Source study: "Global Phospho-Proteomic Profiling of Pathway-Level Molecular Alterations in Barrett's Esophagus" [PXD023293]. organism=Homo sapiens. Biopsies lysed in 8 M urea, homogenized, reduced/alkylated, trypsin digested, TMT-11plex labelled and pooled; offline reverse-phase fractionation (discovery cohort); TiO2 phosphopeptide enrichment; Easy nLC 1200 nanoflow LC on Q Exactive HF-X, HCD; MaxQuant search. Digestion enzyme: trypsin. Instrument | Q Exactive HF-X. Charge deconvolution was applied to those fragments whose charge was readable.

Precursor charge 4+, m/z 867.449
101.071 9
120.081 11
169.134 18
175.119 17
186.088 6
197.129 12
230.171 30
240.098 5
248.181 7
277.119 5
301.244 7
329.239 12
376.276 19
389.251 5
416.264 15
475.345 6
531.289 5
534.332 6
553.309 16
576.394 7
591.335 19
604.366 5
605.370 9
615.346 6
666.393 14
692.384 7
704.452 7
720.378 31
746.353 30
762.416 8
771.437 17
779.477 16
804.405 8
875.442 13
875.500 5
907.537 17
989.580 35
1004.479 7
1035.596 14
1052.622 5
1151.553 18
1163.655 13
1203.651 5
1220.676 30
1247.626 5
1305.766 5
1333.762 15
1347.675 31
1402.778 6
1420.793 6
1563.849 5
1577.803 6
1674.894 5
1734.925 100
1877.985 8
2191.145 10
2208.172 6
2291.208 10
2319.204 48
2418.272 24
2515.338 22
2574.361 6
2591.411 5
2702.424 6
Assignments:
175.12 y1+ +R
416.26 y3+ +QL
531.29 y4+ +D
804.41 y6+ +C[Carbamidomethyl]L
875.44 y7+ +A
1004.48 y8+ +E
1151.55 y9+ +F
1347.68 y11+ +PV
553.31 b2+ +[TMT6plex]-WH
666.39 b3+ +L
779.48 b4+ +L
907.54 b5+ +Q
1035.60 b6+ +Q
1163.66 b7+ +Q
1220.68 b8+ +G
1333.76 b9+ +L
1420.79 b10+ +S
1877.99 b15+
1203.65 b8-NH3+
1402.78 b10-H2O+
1674.89 b13-H2O+
1305.77 a9+
101.07 immonium Q
120.08 immonium F
230.17 whole tag
Rank 1: [TMT6plex]-WHLLQQQGLSGSQQGLEPVFEAC[Carbamidomethyl]LDQLR (near certain)
PTMs: a TMT 6/10/11-plex tag on the N-terminus and carbamidomethylation on C23 | Explained intensity: 38% | Taxon: Homo sapiens | Measured neutral mass: 3465.767 Da | Order not fixed by the main ion series: W1-H2, G11-G15, L16-E17, P18-V19, C23-L24, Q26-L27